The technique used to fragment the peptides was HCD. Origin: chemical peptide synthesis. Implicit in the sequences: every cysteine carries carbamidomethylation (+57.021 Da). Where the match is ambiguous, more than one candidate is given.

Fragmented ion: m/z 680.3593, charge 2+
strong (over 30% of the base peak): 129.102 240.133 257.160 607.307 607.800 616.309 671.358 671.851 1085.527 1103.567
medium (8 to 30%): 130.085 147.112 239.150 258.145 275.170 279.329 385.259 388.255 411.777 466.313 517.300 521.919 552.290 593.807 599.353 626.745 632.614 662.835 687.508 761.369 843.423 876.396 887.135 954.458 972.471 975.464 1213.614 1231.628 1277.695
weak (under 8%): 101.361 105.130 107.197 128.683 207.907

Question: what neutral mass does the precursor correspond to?
From (m/z − 1.00728) × 2 we get 1358.704 Da.

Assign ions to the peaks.
y1-H2O at 129.102; y1-NH3 at 130.085; y1 at 147.112; b2-H2O at 239.150; b2-NH3 at 240.133; b2 at 257.160; y2-NH3 at 258.145; y2 at 275.170; b3 at 385.259; y3 at 388.255; b4-H2O at 466.313; y4 at 517.300; y9^2 at 552.290; b5 at 599.353; b10^2 at 607.307; y10-NH3^2 at 607.800; y10^2 at 616.309; precursor-H2O^2 at 671.358; precursor-NH3^2 at 671.851; y6 at 761.369; b7 at 843.423; y7 at 876.396; b8-H2O at 954.458; b8 at 972.471; y8 at 975.464; b9 at 1085.527; y9 at 1103.567; b10 at 1213.614; y10 at 1231.628

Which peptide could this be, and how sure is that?
KQKVDEDEIQK
Est. probability: 0.99

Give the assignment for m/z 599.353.
m/z 599.353 is due to b5, that is, the first 5 residues (KQKVD), charge 1+.

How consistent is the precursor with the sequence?
Expected m/z 680.3594; deviation -0.1 ppm.